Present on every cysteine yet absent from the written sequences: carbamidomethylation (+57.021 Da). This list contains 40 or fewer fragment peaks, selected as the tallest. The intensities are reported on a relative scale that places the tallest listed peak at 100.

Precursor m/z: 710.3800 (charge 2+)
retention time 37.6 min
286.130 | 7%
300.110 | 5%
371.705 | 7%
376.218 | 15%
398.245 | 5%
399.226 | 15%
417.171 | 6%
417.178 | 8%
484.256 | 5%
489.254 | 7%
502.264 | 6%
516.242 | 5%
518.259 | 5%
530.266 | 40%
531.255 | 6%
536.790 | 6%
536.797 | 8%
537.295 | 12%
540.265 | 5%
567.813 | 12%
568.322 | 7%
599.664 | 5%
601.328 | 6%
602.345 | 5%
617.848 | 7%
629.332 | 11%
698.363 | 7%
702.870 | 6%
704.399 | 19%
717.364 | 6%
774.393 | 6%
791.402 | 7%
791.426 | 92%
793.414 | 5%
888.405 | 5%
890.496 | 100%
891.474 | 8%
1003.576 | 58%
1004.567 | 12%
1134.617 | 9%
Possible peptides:
* ADVMLVSQTVTQK (confidence 99%)
Molecular formula: C60H106N16O21S
Calculated monoisotopic mass: 1418.7439 Da
Bond coverage: 6 of 12
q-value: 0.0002
Source protein: Glutamate mutase sigma subunit (NEF87_002586, A0ABY6HS12)
Location: 181-193
Residues the ladder does not order: A1-V3, Q8-V10, T11-K13
Peak annotations: y3 at 376.22, y6 at 704.40, y7 at 791.43, y8 at 890.50, y9 at 1003.58, y10 at 1134.62, y10++ at 567.81, b4 at 417.18, b5 at 530.27, b6 at 629.33, y7-NH3 at 774.39

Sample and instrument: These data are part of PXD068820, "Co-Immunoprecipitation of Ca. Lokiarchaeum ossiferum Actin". Derived from Candidatus Lokiarchaeum ossiferum. Proteolysis: trypsin. Instrument used: timsTOF HT.